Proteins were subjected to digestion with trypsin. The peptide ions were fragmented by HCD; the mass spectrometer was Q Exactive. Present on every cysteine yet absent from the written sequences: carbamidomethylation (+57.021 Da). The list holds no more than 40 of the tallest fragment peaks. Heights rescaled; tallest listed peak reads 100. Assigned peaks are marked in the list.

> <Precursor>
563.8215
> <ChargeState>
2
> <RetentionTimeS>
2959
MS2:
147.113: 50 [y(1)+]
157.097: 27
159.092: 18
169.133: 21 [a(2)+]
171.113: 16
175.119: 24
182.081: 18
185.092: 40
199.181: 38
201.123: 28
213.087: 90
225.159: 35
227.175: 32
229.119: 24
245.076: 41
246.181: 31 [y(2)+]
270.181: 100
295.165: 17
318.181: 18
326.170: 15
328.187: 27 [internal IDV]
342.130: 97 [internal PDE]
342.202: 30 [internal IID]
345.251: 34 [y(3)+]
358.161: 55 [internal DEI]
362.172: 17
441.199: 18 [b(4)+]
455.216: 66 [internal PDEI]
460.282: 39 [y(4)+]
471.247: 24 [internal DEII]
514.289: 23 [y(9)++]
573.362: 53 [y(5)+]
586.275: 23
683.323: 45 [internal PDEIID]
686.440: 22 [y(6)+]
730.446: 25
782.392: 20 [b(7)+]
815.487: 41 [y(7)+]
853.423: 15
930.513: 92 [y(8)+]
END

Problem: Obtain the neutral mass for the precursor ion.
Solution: Taking the proton mass 1.00728 off the m/z and then multiplying by 2 gives 1125.628 Da.

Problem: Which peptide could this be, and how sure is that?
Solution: VPDEIIDVVK (high, 99%)